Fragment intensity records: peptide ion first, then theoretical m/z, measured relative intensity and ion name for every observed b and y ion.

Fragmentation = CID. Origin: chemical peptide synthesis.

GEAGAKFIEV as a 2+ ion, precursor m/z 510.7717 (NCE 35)
903.457, 100 "b9"
452.232, 98 "b9(2+)"
774.414, 85 "b8"
834.472, 30 "y8"
247.129, 23 "y2"
763.435, 23 "y7"
635.376, 15 "y5"
187.071, 15 "b2"
386.167, 14 "b5"
417.740, 11 "y8(2+)"
258.108, 10 "b3"
661.330, 7 "b7"
706.413, 7 "y6"
360.213, 5 "y3"
387.711, 5 "b8(2+)"
315.130, 2 "b4"
482.261, 1 "y9(2+)"
514.262, 1 "b6"
318.192, 1 "y5(2+)"
382.221, 1 "y7(2+)"

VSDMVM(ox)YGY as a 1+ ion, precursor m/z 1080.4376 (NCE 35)
842.342, 100 "b7"
899.364, 61 "b8"
679.279, 55 "b6"
549.201, 54 "y4"
648.270, 13 "y5"
532.244, 9 "b5"
779.310, 7 "y6"
433.175, 7 "b4"
894.337, 7 "y7"
402.166, 3 "y3"
981.369, 2 "y8"
302.135, 1 "b3"

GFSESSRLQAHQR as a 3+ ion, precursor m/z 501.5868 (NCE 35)
649.832, 100 "y11(2+)"
541.794, 34 "y9(2+)"
606.316, 19 "y10(2+)"
205.097, 7 "b2"
511.274, 5 "y4"
292.129, 3 "b3"
454.762, 3 "y7(2+)"
440.236, 3 "y3"
600.791, 3 "b11(2+)"
639.332, 2 "y5"
421.172, 2 "b4"
303.178, 2 "y2"
432.714, 1 "b8(2+)"
256.140, 1 "y4(2+)"
532.262, 1 "b10(2+)"
752.416, 1 "y6"
175.119, 1 "y1"
751.337, 1 "b7"
220.622, 1 "y3(2+)"
664.821, 1 "b12(2+)"
376.172, 1 "b7(2+)"
152.092, 1 "y2(2+)"
992.480, 1 "b9"
864.421, 1 "b8"
595.236, 1 "b6"
320.170, 1 "y5(2+)"
1063.517, 1 "b10"
498.278, 1 "y8(2+)"
723.366, 1 "y12(2+)"
496.743, 1 "b9(2+)"
508.204, 1 "b5"

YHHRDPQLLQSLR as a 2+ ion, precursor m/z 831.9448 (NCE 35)
954.573, 100 "y8"
709.316, 89 "b5"
1069.600, 9 "y9"
681.884, 6 "y11(2+)"
613.354, 6 "y10(2+)"
594.290, 5 "b4"
301.130, 4 "b2"
750.413, 4 "y12(2+)"
1488.771, 4 "b12"
580.802, 4 "b9(2+)"
729.462, 4 "y6"
744.889, 3 "b12(2+)"
644.831, 3 "b10(2+)"
616.378, 3 "y5"
503.294, 3 "y4"
375.235, 3 "y3"
1160.596, 3 "b9"
438.188, 3 "b3"
524.260, 3 "b8(2+)"
1047.512, 2 "b8"
1288.655, 1 "b10"
1225.701, 1 "y10"
403.688, 1 "b6(2+)"
535.304, 1 "y9(2+)"
1375.687, 1 "b11"
934.428, 1 "b7"
365.235, 1 "y6(2+)"
857.520, 1 "y7"
288.203, 1 "y2"

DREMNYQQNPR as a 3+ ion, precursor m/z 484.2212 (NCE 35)
514.273, 100 "y4"
386.215, 41 "y3"
646.261, 38 "b5"
642.332, 30 "y5"
469.195, 28 "b7(2+)"
272.135, 25 "b2"
272.172, 25 "y2"
533.225, 25 "b8(2+)"
590.246, 15 "b9(2+)"
590.264, 15 "y9(2+)"
809.325, 12 "b6"
532.218, 12 "b4"
257.640, 7 "y4(2+)"
323.634, 7 "b5(2+)"
401.178, 5 "b3"
805.395, 4 "y6"
937.383, 4 "b7"
175.119, 4 "y1"
638.772, 2 "b10(2+)"
201.093, 2 "b3(2+)"
668.315, 1 "y10(2+)"
266.613, 1 "b4(2+)"
136.571, 1 "b2(2+)"
136.589, 1 "y2(2+)"
193.611, 1 "y3(2+)"
919.438, 1 "y7"
1065.442, 1 "b8"
1050.479, 1 "y8"
1179.485, 1 "b9"
1179.521, 1 "y9"

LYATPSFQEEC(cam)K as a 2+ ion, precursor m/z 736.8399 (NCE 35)
1024.440, 100 "y8"
1196.525, 22 "y10"
449.239, 19 "b4"
1125.488, 19 "y9"
277.155, 13 "b2"
512.724, 11 "y8(2+)"
348.192, 8 "b3"
563.248, 7 "y9(2+)"
598.766, 6 "y10(2+)"
927.388, 3 "y7"
565.229, 3 "y4"
693.287, 3 "y5"
680.298, 3 "y11(2+)"
1166.536, 2 "b10"
840.356, 2 "y6"
1326.567, 2 "b11"
307.143, 2 "y2"
1037.494, 1 "b9"
436.186, 1 "y3"
908.451, 1 "b8"
780.393, 1 "b7"
633.324, 1 "b6"
546.292, 1 "b5"
1359.589, 1 "y11"
464.197, 1 "y7(2+)"

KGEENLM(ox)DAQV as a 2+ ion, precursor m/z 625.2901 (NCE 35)
566.751, 100 "b10(2+)"
1004.435, 28 "b9"
502.721, 27 "b9(2+)"
558.252, 22 "b5"
818.371, 17 "b7"
467.203, 9 "b8(2+)"
933.398, 9 "b8"
671.336, 8 "b6"
315.166, 5 "b3"
246.145, 5 "y2"
579.244, 4 "y5"
444.209, 3 "b4"
1132.494, 3 "b10"
432.209, 2 "y4"
409.689, 2 "b7(2+)"
692.328, 1 "y6"
806.371, 1 "y7"
317.182, 1 "y3"
935.414, 1 "y8"
1121.478, 1 "y10"
1064.456, 1 "y9"
186.124, 1 "b2"

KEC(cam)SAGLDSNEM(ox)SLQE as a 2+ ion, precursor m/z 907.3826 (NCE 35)
833.856, 100 "b15(2+)"
1538.646, 59 "b14"
746.350, 43 "b7"
861.377, 30 "b8"
1338.530, 25 "b12"
1068.415, 23 "y9"
576.245, 19 "b5"
1238.521, 14 "y11"
866.356, 14 "y7"
1191.495, 14 "b11"
953.388, 12 "y8"
752.313, 12 "y6"
1062.452, 12 "b10"
769.827, 12 "b14(2+)"
948.409, 10 "b9"
1181.499, 8 "y10"
633.266, 8 "b6"
1425.562, 7 "b13"
476.235, 7 "y4"
1396.590, 6 "y13"
258.145, 6 "b2"
276.119, 5 "y2"
1309.558, 5 "y12"
623.271, 4 "y5"
713.285, 4 "b13(2+)"
505.208, 3 "b4"
669.769, 3 "b12(2+)"
418.175, 3 "b3"
389.203, 2 "y3"
1556.620, 2 "y14"
596.251, 1 "b11(2+)"
431.192, 1 "b8(2+)"
1685.663, 1 "y15"
1666.705, 1 "b15"

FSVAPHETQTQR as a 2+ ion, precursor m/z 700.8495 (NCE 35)
996.486, 100 "y8"
498.746, 67 "y8(2+)"
499.241, 67 "b9(2+)"
450.220, 24 "y7(2+)"
762.374, 20 "y6"
997.474, 18 "b9"
534.265, 18 "y9(2+)"
633.331, 15 "y5"
583.799, 14 "y10(2+)"
627.315, 12 "y11(2+)"
1067.523, 11 "y9"
899.433, 9 "y7"
405.213, 7 "b4"
334.176, 7 "b3"
768.367, 7 "b7"
639.325, 6 "b6"
235.108, 6 "b2"
404.225, 4 "y3"
532.284, 3 "y4"
1226.580, 3 "b11"
1166.591, 3 "y10"
303.178, 2 "y2"
869.415, 2 "b8"
1253.623, 1 "y11"
1098.521, 1 "b10"
502.266, 1 "b5"
435.211, 1 "b8(2+)"
549.764, 1 "b10(2+)"
320.166, 1 "b6(2+)"

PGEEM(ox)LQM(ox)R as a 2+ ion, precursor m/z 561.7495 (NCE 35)
710.332, 100 "y5"
413.167, 89 "b4"
450.213, 61 "y3"
839.375, 52 "y6"
1025.439, 50 "y8"
284.124, 42 "b3"
673.286, 37 "b6"
322.154, 33 "y2"
968.418, 25 "y7"
801.345, 25 "b7"
513.223, 16 "y8(2+)"
948.380, 16 "b8"
175.119, 13 "y1"
420.191, 6 "y6(2+)"
484.712, 5 "y7(2+)"
563.297, 2 "y4"
355.670, 2 "y5(2+)"

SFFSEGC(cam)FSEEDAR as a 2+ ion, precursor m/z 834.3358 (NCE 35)
1070.421, 100 "y9"
717.286, 77 "y12(2+)"
706.300, 51 "y6"
853.369, 45 "y7"
1286.495, 36 "y11"
1013.399, 26 "y8"
1199.463, 26 "y10"
619.268, 23 "y5"
490.226, 15 "y4"
962.371, 14 "b8"
815.303, 12 "b7"
1422.515, 10 "b12"
382.176, 9 "b3"
1307.489, 9 "b11"
598.251, 9 "b5"
643.751, 8 "y11(2+)"
361.183, 8 "y3"
1433.564, 7 "y12"
1178.446, 7 "b10"
1493.553, 7 "b13"
246.156, 7 "y2"
1049.403, 6 "b9"
469.208, 5 "b4"
655.272, 4 "b6"
600.235, 3 "y10(2+)"
535.714, 2 "y9(2+)"
235.108, 1 "b2"
790.820, 1 "y13(2+)"
507.203, 1 "y8(2+)"

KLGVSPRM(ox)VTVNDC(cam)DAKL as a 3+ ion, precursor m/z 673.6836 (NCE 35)
945.974, 100 "y17(2+)"
889.432, 64 "y16(2+)"
844.908, 64 "b15(2+)"
880.427, 61 "b16(2+)"
707.380, 17 "b13(2+)"
811.387, 16 "y14(2+)"
606.292, 13 "y5"
331.234, 11 "y3"
944.474, 8 "b17(2+)"
641.294, 8 "y11(2+)"
835.361, 6 "y7"
492.787, 5 "b9(2+)"
543.310, 5 "b10(2+)"
649.866, 4 "b12(2+)"
592.845, 4 "b11(2+)"
767.871, 4 "y13(2+)"
787.395, 4 "b14(2+)"
518.242, 3 "y9(2+)"
260.197, 3 "y2"
242.186, 3 "b2"
860.921, 3 "y15(2+)"
398.276, 3 "b4"
984.566, 3 "b9"
369.735, 2 "b7(2+)"
443.252, 2 "b8(2+)"
485.308, 2 "b5"
738.462, 2 "b7"
1035.478, 2 "y9"
446.261, 2 "y4"
567.777, 2 "y10(2+)"
582.361, 1 "b6"
721.319, 1 "y6"
934.430, 1 "y8"
243.158, 1 "b5(2+)"
418.184, 1 "y7(2+)"
299.208, 1 "b3"
885.497, 1 "b8"
1184.682, 1 "b11"
1085.614, 1 "b10"
1281.581, 1 "y11"
1413.752, 1 "b13"
361.163, 1 "y6(2+)"
1134.546, 1 "y10"

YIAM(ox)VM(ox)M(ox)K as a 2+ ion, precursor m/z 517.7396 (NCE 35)
758.325, 100 "y6"
277.155, 24 "b2"
379.666, 13 "y6(2+)"
687.287, 11 "y5"
441.184, 9 "y3"
540.252, 7 "y4"
594.296, 5 "b5"
348.192, 5 "b3"
495.227, 4 "b4"
741.331, 3 "b6"
436.208, 3 "y7(2+)"
294.148, 2 "y2"
888.366, 2 "b7"
871.409, 2 "y7"
344.147, 1 "y5(2+)"
147.113, 1 "y1"